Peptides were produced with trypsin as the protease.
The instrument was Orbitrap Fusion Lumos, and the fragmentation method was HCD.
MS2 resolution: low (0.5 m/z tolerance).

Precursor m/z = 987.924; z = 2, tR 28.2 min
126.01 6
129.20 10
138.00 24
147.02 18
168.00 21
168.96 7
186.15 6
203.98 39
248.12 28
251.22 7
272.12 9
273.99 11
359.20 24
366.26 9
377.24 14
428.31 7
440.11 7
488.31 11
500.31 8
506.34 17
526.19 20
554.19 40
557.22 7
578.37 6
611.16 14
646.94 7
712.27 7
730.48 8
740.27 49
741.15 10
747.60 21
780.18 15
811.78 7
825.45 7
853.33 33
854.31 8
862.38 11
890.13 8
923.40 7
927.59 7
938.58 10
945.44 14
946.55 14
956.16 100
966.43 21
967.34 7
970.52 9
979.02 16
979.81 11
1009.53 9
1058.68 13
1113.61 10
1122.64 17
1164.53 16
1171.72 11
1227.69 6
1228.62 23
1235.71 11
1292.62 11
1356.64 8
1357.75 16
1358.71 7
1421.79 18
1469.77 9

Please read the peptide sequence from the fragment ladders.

With m/z 987.924 and charge 2+, the precursor has a neutral mass of 1973.833 Da.

Starting from water plus a proton (19.018), the y series reads from the C-terminus:
y1 147.02: +128.00 = K/Q
y2 248.12: +101.10 = T
y3 377.24: +129.12 = E
y4 506.34: +129.10 = E
y6 747.60: +241.26 = a gap, perhaps K/Q + L/I
y7 862.38: +114.78 = D
y8 1009.53: +147.15 = tentatively F, or M(+15.99)
y9 1122.64: +113.11 = L/I
y10 1235.71: +113.07 = L/I
y? 1421.79: +186.08 = a gap, perhaps W, or A + D, or E + G, or S + V
MH+ exceeds the last y ion by 553.05, corresponding to residues not identified by this step

b fragments, read from the N-terminus, starting with one proton (1.007):
b? 554.19: +553.18 = residues not identified by this step
b? 611.16: +56.97 = G
b? 740.27: +129.11 = E
b? 853.33: +113.06 = L/I
b? 966.43: +113.10 = L/I
b? 1113.61: +147.18 = tentatively F, or M(+15.99)
b? 1228.62: +115.01 = D
b? 1356.64: +128.02 = K/Q
b? 1469.77: +113.13 = L/I

These steps get as far as (553.18 Da)GELL(147.18 Da)D(K/Q)LEET(K/Q), leaving the gaps open. Leu and Ile weigh the same, so both are written L.

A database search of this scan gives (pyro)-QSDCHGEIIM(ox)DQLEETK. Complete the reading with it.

- (pyro)-QSDCH: calculated 553.159, observed 553.18
- M(ox): calculated 147.035, observed 147.18
Its calculated mass is 1973.835 Da, and the precursor gives 1973.833.

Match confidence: 99%
Peaks accounted for: 147.02 = y1; 248.12 = y2; 377.24 = y3; 506.34 = y4; 747.60 = y6; 862.38 = y7; 1009.53 = y8; 1122.64 = y9; 1235.71 = y10; 1421.79 = y12; 780.18 = y13^2; 554.19 = b5; 611.16 = b6; 740.27 = b7; 853.33 = b8; 966.43 = b9; 1113.61 = b10; 557.22 = b10^2; 1228.62 = b11; 1356.64 = b12; 1469.77 = b13; 129.20 = y1-H2O; 359.20 = y3-H2O; 488.31 = y4-H2O; 730.48 = y6-NH3; 923.40 = y16-H2O^2; 526.19 = a5; 712.27 = a7; 825.45 = a8; 979.02 = parent-H2O^2; 741.15 = b7 13C; 854.31 = b8 13C; 967.34 = b9 13C